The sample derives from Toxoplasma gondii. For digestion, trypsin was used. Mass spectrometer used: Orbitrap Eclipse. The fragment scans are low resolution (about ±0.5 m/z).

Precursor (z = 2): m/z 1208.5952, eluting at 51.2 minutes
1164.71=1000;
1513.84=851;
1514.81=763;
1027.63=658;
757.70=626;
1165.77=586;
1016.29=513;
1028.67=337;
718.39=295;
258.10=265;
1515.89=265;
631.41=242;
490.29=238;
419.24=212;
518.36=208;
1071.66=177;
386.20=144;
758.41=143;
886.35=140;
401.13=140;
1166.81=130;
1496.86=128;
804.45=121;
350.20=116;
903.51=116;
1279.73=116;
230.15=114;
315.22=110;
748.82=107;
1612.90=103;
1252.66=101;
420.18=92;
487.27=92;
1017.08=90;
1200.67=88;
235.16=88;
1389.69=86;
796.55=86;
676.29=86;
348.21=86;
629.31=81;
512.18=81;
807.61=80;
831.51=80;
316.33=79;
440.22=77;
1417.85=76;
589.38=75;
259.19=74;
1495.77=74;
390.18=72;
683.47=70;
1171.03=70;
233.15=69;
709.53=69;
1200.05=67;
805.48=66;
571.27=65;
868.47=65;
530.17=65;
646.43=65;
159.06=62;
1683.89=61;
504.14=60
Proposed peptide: AWQPYSAVPHDHPVLSPSGTNR
Probability: 99%
PTMs: none | Explained intensity: 68% | Backbone bonds with an ion: 13 of 21 | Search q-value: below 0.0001 | Protein: Protein kinase (TGME49_231070, S8F667) | Location: 18-39 | Order taken from the database: A1-W2, P4-Y5, P9-H10, P13-V14, P17-G19, T20-R22
Peak annotations: 390.18 [y3+], 631.41 [y6+], 718.39 [y7+], 831.51 [y8+], 1027.63 [y10+], 1164.71 [y11+], 1279.73 [y12+], 1513.84 [y14+], 757.70 [y14++], 1612.90 [y15+], 1683.89 [y16+], 1016.29 [y19++], 258.10 [b2+], 386.20 [b3+], 646.43 [b5+], 804.45 [b7+], 903.51 [b8+], 1252.66 [b11+], 1389.69 [b12+], 1495.77 [y14-H2O+], 1496.86 [y14-NH3+], 629.31 [b5-NH3+], 230.15 [a2+], 886.35 [b8-NH3+ or y17++], 159.06 [imm. W], 805.48 [b7+ M+1], 1028.67 [y10+ M+1], 1165.77 [y11+ M+1], 1514.81 [y14+ M+1]